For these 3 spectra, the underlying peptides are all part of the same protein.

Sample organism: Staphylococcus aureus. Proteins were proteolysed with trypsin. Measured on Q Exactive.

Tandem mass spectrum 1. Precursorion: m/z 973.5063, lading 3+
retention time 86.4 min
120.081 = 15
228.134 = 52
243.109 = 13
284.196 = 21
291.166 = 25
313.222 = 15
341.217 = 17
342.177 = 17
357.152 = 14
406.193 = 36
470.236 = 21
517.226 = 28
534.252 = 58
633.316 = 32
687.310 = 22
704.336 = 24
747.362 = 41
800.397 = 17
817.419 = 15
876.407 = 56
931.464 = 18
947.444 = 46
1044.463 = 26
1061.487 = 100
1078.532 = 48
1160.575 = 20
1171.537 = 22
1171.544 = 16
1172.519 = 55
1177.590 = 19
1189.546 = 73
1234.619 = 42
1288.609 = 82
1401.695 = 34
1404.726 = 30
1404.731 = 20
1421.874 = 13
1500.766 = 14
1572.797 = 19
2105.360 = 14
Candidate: INNQYALNFVGLGLIVQNAENVQDGSK, 0.99
Assigned peaks:
120.081 → imm(F)
228.134 → b2
243.109 → internal NQ
284.196 → internal LGL
291.166 → y3
341.217 → internal IVQ
342.177 → b3
357.152 → internal NNQ
406.193 → y4
470.236 → b4
517.226 → y5-NH3
534.252 → y5
633.316 → y6
687.310 → b6-NH3
704.336 → b6
747.362 → y7
800.397 → b7-NH3
817.419 → b7
876.407 → y8
931.464 → b8
947.444 → y9
1044.463 → y10-NH3
1061.487 → y10
1078.532 → b9
1160.575 → b10-NH3
1171.537 → y11-H2O
1172.519 → y11-NH3
1177.590 → b10
1189.546 → y11
1234.619 → b11
1288.609 → y12
1401.695 → y13
1404.726 → b13

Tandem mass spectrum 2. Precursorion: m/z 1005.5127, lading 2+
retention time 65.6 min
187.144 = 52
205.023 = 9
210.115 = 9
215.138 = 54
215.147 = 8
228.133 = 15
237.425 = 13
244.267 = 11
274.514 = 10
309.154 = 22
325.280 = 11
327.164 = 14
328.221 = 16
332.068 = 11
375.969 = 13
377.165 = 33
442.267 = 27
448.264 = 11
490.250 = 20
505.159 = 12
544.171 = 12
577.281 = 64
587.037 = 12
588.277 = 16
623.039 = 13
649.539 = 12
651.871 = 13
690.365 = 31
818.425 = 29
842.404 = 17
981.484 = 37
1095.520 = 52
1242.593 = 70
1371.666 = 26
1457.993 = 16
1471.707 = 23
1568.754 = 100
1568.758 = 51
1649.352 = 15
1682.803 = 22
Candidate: TLLNPTQFNYQLSIDDK, 0.99
Assigned peaks:
187.144 → a2
215.138 → b2
228.133 → internal LN
309.154 → internal PTQ-H2O
327.164 → internal PTQ
328.221 → b3
377.165 → y3
442.267 → b4
490.250 → y4
577.281 → y5
588.277 → internal PTQFN
690.365 → y6
818.425 → y7
981.484 → y8
1095.520 → y9
1242.593 → y10
1471.707 → y12
1568.758 → y13
1682.803 → y14

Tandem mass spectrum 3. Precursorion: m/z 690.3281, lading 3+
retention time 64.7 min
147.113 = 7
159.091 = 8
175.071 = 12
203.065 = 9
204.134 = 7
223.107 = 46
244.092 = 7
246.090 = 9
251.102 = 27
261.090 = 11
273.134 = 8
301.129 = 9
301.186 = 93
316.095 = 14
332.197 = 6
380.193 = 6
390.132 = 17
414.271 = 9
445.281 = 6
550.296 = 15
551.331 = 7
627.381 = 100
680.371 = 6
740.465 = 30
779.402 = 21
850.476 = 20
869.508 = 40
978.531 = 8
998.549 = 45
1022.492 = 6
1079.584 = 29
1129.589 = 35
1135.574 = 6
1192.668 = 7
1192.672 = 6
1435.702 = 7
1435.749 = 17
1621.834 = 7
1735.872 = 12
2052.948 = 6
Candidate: DSMNWNEITQGIEHIPGK, 0.99
Assigned peaks:
147.113 → y1
159.091 → imm(W)
175.071 → a2
203.065 → b2
204.134 → y2
301.186 → y3
316.095 → b3-H2O
380.193 → internal IEH
414.271 → y4
551.331 → y5
680.371 → y6
850.476 → y8
978.531 → y9
1079.584 → y10
1192.668 → y11
1435.749 → y13
1621.834 → y14
1735.872 → y15
Probable second peptide in the scan: SYMEEIPELIR (2+, m/z 690.35): b2 251.102, y5 627.381, y6 740.465, y7 869.508, y8 998.549, y9 1129.589

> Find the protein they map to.
Putative lipid kinase SAV0726 (SAV0726, Q99VP7).

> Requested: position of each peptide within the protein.
INNQYALNFVGLGLIVQNAENVQDGSK (135-161), TLLNPTQFNYQLSIDDK (176-192), DSMNWNEITQGIEHIPGK (247-264).

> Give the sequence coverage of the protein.
Together they cover 62 out of 305 residues (20%).